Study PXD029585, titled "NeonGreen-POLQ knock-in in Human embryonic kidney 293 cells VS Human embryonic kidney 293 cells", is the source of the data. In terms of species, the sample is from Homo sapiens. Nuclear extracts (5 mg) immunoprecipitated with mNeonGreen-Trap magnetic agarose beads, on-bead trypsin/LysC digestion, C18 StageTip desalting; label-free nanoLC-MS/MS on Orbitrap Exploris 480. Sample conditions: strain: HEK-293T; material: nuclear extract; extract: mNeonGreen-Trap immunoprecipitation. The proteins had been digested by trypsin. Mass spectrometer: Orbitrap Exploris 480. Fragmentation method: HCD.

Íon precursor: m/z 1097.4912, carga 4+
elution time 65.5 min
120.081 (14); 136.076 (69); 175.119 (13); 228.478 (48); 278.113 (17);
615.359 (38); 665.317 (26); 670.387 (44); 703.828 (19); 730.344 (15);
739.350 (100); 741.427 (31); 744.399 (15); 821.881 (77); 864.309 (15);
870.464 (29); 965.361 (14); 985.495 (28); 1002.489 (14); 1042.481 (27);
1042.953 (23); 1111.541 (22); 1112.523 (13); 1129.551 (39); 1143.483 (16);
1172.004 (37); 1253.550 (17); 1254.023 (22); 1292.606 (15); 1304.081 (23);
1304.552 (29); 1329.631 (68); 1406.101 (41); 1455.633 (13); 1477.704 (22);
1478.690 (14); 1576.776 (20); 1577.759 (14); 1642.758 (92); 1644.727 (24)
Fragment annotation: {"b14 2+": 739.350, "y14": 1642.758, "y14 2+": 821.881, "Imm-Y": 136.076, "y11": 1329.631, "b6": 670.387, "y24 2+": 1406.101, "b11": 1129.551, "y5": 615.359, "y20 2+": 1172.004, "b7": 741.427, "b8": 870.464, "b9": 985.495, "b20-H2O 2+": 1042.481, "y11 2+": 665.317, "b14": 1477.704, "b11-H2O": 1111.541, "b15": 1576.776, "b13 2+": 703.828, "internal YN": 278.113, "y19 2+": 1143.483, "b14-H2O 2+": 730.344, "y6": 744.399, "b12": 1292.606, "y8": 1002.489, "Imm-F": 120.081, "y1": 175.119, "y25 2+": 1455.633, "b11-NH3": 1112.523}
Peptide: RLSEALAEDGSYNAVGFTYGSDYYDPSEPTEEEEPSKQR
Chance of being right: 0.90
Lower-ranked matches: none in contention
Mods: none
Monoisotopic mass: 4385.9360 Da
Precursor mass error: -0.1 ppm
Bond coverage: 17 of 38
From protein: Splicing factor, suppressor of white-apricot homolog (SFSWAP, Q12872)
Order not fixed by the main ion series: R1-L6, G10-S11, G16-Y19, S21-D25, P26-E28, P29-E31, P35-Q38